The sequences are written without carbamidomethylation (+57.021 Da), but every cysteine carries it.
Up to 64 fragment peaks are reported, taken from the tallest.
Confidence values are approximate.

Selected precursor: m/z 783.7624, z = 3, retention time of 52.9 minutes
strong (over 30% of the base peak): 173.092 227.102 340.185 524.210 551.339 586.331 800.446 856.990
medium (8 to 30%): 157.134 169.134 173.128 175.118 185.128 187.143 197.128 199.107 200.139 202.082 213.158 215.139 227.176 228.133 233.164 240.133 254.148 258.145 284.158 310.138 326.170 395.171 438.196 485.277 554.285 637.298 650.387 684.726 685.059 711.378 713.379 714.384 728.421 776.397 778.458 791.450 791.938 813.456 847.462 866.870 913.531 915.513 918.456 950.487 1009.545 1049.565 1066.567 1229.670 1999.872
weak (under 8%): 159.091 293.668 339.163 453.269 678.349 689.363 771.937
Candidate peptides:
1. [-17.0265]-QWPELIGSLLSNIHQVPAHVK	99%
Mods: cyclisation to pyroglutamate on the N-terminus
Monoisotopic mass: 2348.2641 Da
Precursor mass error: +0.5 ppm
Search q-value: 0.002
Identified fragments: y6 (650.387); y7 (778.458); y8 (915.513); y11 (1229.670); y13^2 (728.421); y14^2 (771.937); y15^2 (800.446); y16^2 (856.990); y17^2 (913.531); y19^3 (684.726); b3 (395.171); b4 (524.210); b5 (637.298); y15-H2O^2 (791.450); y15-NH3^2 (791.938); int. IGS-H2O (240.133); int. IGS (258.145); int. PEL (340.185); int. PELI (453.269); immonium W (159.091); y19^3 isotope (685.059)

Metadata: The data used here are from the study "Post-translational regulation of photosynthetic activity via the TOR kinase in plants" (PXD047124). The origin of the sample is Nicotiana benthamiana. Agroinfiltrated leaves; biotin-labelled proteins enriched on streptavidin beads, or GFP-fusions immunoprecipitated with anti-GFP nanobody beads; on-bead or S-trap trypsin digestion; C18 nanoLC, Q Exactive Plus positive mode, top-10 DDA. Sample details: material: leaf; treatment: AZD-8055 (TOR inhibitor); dose: 10 µM. Proteins were digested with trypsin. Which fragmentation method? HCD.